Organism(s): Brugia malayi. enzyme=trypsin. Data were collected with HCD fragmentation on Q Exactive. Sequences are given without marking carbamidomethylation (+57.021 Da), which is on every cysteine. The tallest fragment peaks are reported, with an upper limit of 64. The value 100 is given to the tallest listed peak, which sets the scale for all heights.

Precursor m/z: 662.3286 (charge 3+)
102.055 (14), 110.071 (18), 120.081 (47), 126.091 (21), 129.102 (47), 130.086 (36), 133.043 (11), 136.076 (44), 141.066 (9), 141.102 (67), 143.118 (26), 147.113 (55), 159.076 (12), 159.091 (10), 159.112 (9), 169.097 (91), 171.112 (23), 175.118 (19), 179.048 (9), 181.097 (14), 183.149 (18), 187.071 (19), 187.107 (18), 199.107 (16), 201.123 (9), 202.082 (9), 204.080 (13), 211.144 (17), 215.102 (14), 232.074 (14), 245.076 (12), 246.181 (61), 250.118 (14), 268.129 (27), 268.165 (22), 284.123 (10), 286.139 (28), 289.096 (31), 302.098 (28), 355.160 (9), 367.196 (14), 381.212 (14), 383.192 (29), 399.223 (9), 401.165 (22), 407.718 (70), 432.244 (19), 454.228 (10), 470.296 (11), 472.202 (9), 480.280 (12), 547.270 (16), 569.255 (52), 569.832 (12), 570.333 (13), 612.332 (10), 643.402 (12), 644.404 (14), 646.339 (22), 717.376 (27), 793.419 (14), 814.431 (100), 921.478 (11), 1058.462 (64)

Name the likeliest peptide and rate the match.
LPTSVNSDEDIPAVDADVK (confidence 99%)

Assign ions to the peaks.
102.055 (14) imm. E, 110.071 (18) ?, 120.081 (47) ?, 126.091 (21) ?, 129.102 (47) y_1-H2O, 130.086 (36) y_1-NH3, 133.043 (11) ?, 136.076 (44) ?, 141.066 (9) ?, 141.102 (67) ?, 143.118 (26) ?, 147.113 (55) y_1, 159.076 (12) ?, 159.091 (10) ?, 159.112 (9) ?, 169.097 (91) ?, 171.112 (23) ?, 175.118 (19) ?, 179.048 (9) ?, 181.097 (14) ?, 183.149 (18) a_2, 187.071 (19) ?, 187.107 (18) ?, 199.107 (16) ?, 201.123 (9) ?, 202.082 (9) ?, 204.080 (13) ?, 211.144 (17) b_2, 215.102 (14) ?, 232.074 (14) ?, 245.076 (12) ?, 246.181 (61) y_2, 250.118 (14) ?, 268.129 (27) int(PTS-H2O), 268.165 (22) int(PAV), 284.123 (10) ?, 286.139 (28) int(PTS), 289.096 (31) ?, 302.098 (28) int(DAD), 355.160 (9) ?, 367.196 (14) ?, 381.212 (14) b_4-H2O, 383.192 (29) int(PAVD), 399.223 (9) b_4, 401.165 (22) int(VDAD), 407.718 (70) y_8 2+, 432.244 (19) y_4, 454.228 (10) int(PAVDA), 470.296 (11) ?, 472.202 (9) ?, 480.280 (12) b_5-H2O, 547.270 (16) y_5, 569.255 (52) int(PAVDAD), 569.832 (12) ?, 570.333 (13) ?, 612.332 (10) b_6, 643.402 (12) ?, 644.404 (14) ?, 646.339 (22) y_6, 717.376 (27) y_7, 793.419 (14) ?, 814.431 (100) y_8, 921.478 (11) ?, 1058.462 (64) b_10